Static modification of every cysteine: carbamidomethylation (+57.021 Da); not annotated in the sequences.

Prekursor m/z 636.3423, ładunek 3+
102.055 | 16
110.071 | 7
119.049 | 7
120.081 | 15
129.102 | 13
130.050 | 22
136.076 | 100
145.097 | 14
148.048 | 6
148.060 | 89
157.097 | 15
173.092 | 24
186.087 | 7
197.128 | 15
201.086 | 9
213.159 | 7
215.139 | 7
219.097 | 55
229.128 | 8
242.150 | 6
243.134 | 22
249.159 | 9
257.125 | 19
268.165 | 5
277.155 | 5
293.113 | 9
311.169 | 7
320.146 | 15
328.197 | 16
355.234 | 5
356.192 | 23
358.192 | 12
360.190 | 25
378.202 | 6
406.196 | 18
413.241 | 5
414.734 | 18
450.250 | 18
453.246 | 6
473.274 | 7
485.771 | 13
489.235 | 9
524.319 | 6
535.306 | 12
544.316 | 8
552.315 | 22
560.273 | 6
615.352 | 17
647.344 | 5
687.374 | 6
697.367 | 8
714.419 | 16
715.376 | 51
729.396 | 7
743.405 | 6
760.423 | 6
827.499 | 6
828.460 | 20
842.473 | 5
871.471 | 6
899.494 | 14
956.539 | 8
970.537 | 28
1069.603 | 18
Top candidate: VGAGAPVYLAAVLEYLTAE
Probability correct: 99%
Modified residues: none
Elemental formula: C89H139N19O27
Share of listed intensity explained: 79%
Backbone bonds with an ion: 12 of 18
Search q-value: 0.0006
Specificity: one end was not made by the enzyme
Ion assignments: y1 (148.060), y2 (219.097), y3 (320.146), b2 (157.097), b5 (356.192), b6 (453.246), b7 (552.315), b8 (715.376), b9 (828.460), b10 (899.494), b11 (970.537), b12 (1069.603), y1-H2O (130.050), y2-H2O (201.086), b8-H2O (697.367), a2 (129.102), a5 (328.197), a7 (524.319), int. TA-CO (145.097), int. TA (173.092), int. GAG (186.087), int. PV (197.128), int. VL (213.159), int. LT (215.139), int. AAV (242.150), int. LE (243.134), int. YL-CO (249.159), int. GAGA (257.125), int. APV (268.165), int. YL (277.155), int. EY (293.113), int. LAAV (355.234), int. PVY (360.190), int. YLT (378.202), int. LEY (406.196), int. AVLE (413.241), int. PVYL (473.274), int. PVYLA (544.316), int. PVYLAA (615.352), imm E (102.055), imm Y (136.076)

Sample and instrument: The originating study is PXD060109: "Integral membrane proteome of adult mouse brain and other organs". Sample origin: Mus musculus. Label-free quantitative proteomics of integral membrane fractions from brain and other organs of adult wild-type mice, used to compare the abundance of calcium transport systems (PMCA, NCX, SERCA) across tissues. There is one run per tissue. Proteins were subjected to digestion with trypsin.